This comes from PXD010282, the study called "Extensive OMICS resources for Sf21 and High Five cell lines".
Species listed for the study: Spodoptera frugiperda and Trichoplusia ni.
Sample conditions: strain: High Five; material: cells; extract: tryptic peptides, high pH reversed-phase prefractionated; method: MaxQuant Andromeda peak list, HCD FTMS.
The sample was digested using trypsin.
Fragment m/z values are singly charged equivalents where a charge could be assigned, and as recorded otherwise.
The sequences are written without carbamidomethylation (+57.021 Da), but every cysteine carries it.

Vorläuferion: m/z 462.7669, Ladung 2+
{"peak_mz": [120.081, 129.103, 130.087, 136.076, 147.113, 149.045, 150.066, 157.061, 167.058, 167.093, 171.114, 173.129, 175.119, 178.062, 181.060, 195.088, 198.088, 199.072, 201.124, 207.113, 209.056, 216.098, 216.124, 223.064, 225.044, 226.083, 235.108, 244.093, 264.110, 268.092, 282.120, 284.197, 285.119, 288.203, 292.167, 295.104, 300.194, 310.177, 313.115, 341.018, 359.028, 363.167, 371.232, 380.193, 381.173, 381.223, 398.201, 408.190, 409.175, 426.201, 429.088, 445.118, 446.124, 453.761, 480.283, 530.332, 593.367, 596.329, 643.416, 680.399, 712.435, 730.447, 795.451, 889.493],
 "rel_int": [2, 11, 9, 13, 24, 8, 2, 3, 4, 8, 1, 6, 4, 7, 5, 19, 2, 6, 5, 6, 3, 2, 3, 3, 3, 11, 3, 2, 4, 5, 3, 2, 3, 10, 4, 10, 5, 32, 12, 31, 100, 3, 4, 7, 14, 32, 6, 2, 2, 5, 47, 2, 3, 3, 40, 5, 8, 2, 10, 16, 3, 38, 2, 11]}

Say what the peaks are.
167.093 a2+
175.119 y1+
195.088 b2+
264.110 b3-H2O+
282.120 b3+
288.203 y2+
453.761 precursor-H2O++
530.332 y4+
643.416 y5+
712.435 y6-H2O+
730.447 y6+

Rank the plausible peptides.
GHSIIEIR, fairly confident, 95%

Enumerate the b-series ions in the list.
b2 and b3.

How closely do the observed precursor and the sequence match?
A theoretical m/z of 462.7667 puts the error at +0.4 ppm.

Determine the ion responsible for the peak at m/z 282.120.
What appears at m/z 282.120 is b3+, namely the first 3 residues (GHS), charge 1+.

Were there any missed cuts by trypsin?
None.